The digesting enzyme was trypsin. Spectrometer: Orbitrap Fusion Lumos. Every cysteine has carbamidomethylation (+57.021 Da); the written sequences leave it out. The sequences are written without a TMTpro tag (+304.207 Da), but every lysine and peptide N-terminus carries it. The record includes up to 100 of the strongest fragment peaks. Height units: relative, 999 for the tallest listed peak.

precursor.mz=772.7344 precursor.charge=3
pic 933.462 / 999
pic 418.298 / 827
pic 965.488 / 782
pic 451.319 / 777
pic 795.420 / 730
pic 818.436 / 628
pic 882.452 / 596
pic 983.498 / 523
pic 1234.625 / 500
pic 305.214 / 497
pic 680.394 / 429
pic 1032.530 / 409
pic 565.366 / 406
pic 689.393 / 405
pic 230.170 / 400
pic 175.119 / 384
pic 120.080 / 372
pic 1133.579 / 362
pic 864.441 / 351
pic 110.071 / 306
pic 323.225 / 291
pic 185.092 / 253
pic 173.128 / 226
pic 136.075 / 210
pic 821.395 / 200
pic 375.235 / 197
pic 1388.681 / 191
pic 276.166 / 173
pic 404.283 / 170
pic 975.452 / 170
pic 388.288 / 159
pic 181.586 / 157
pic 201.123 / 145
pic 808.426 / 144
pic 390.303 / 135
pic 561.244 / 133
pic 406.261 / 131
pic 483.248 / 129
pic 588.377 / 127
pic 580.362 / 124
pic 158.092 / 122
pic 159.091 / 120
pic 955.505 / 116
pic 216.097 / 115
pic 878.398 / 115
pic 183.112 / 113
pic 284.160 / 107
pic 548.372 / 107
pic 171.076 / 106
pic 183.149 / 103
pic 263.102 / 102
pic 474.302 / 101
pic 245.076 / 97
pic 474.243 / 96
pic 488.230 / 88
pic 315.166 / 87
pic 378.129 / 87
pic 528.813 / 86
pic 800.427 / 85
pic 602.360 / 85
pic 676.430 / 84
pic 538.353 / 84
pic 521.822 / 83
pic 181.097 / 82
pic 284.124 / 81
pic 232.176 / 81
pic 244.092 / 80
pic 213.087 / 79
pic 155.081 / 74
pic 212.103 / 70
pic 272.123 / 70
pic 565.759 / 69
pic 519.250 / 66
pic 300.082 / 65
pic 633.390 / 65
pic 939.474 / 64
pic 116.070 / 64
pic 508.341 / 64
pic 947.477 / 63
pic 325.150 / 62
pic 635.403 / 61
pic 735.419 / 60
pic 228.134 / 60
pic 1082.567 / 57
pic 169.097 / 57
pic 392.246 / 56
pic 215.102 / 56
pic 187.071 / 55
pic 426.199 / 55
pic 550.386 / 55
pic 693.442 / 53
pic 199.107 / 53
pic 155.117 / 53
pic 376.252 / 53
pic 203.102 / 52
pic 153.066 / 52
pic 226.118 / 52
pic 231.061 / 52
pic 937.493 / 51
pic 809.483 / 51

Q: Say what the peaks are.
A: 175.119 [y1], 276.166 [y2], 375.235 [y3], 474.302 [y4], 602.360 [y5], 689.393 [y6], 818.436 [y7], 933.462 [y8], 1032.530 [y9], 1133.579 [y10], 1234.625 [y11], 418.298 [b1], 565.366 [b2], 680.394 [b3], 795.420 [b4], 882.452 [b5], 983.498 [b6], 1082.567 [b7], 158.092 [y1-NH3], 800.427 [y7-H2O], 864.441 [b5-H2O], 965.488 [b6-H2O], 390.303 [a1], 955.505 [a6], 173.128 [TV-CO internal], 183.112 [TV-H2O internal], 185.092 [TT-H2O internal], 201.123 [TV internal], 203.102 [TT internal], 215.102 [VD internal], 216.097 [SQ internal], 228.134 [QV internal], 231.061 [DD internal], 245.076 [DE internal], 263.102 [FD internal], 315.166 [SQV internal], 378.129 [FDD internal], 120.080 [immonium F], 305.214 [intact tag]

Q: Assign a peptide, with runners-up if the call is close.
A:
  LFDDSTVTTVDESQVVTR, probability 99%

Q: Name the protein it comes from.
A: Ubiquitin carboxyl-terminal hydrolase 19 (Usp19, Q3UJD6), residues 1229 to 1246.

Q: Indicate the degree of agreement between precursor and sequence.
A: The error is -0.2 ppm relative to the theoretical m/z of 772.7345.

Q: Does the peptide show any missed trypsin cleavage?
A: The peptide contains none.